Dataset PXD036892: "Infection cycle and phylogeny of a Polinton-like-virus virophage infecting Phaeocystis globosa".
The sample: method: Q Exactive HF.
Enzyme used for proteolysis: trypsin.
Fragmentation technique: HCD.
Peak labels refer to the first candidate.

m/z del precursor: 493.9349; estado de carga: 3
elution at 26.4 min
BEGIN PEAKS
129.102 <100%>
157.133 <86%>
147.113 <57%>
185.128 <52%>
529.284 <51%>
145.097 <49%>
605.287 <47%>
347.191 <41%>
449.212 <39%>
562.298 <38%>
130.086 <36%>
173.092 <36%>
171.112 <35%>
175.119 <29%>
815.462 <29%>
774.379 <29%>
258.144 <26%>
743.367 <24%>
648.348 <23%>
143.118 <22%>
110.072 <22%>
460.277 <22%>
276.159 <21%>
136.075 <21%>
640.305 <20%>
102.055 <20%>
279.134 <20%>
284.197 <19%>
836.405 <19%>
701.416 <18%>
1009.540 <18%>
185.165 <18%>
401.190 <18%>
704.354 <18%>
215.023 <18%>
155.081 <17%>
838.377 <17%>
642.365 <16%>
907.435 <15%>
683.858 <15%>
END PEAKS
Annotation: Imm-E 102.055, Imm-H 110.072, y1-H2O 129.102, y1-NH3 130.086, internal-AT-CO 145.097, y1 147.113, internal-AT-H2O 155.081, a2 157.133, internal-AT 173.092, b2 185.128, y2-H2O 258.144, y2 276.159, y3 347.191, y4 460.277, y13++ 648.348, y14++ 683.858, y7 701.416, y8 815.462, b9 836.405, b10 907.435, y10 1009.540
Peptide call: IATNAGHNGAIIAEK [0.99]
Modified residues: none | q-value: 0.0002 | From protein: Chaperonin GroEL, chloroplastic (groEL, R9ZTP7) | Residues: 456-470 | Measured neutral mass: 1478.783 Da | Order not shown by the fragments: T3-A5, G6-H7